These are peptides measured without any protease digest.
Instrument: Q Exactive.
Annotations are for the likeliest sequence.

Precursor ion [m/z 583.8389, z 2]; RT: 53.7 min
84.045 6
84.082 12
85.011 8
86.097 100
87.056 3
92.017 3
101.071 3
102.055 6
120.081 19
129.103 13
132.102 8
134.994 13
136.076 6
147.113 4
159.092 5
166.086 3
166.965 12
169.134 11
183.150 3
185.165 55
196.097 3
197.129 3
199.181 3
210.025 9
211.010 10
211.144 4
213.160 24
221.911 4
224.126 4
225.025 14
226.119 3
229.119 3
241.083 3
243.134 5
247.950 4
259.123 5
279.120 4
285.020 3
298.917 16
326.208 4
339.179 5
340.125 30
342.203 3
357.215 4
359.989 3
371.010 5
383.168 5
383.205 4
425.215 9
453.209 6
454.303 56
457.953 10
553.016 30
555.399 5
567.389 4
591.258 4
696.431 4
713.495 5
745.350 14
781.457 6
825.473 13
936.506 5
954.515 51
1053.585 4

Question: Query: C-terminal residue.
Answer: Lysine, symbol K.

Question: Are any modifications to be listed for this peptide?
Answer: No modification to report.

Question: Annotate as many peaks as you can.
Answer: 84.045 [immonium E-H2O]; 84.082 [immonium K-NH3]; 86.097 [immonium L/I]; 102.055 [immonium E]; 129.103 [y1-H2O]; 147.113 [y1]; 183.150 [LP-CO internal]; 185.165 [a2]; 211.144 [LP internal]; 213.160 [b2]; 229.119 [VE internal]; 243.134 [EL internal]; 342.203 [b3]; 454.303 [y4]; 567.389 [y5]; 696.431 [y6]; 825.473 [y7]; 936.506 [y8-H2O]; 954.515 [y8]; 1053.585 [y9]

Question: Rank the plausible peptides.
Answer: LVEEELPPLK [0.99]

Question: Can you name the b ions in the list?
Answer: b2 and b3.

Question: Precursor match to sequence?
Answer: Using the theoretical m/z of 583.8370, one obtains an error of +3.3 ppm.

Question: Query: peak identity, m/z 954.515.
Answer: m/z 954.515 represents y8, namely the last 8 residues (EEELPPLK), charge 1+.

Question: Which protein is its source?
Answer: Prostaglandin reductase 1 (GEV33_003442, A0A8J6LFB8), residues 763 to 772; it is shared, with other genes numbering 1.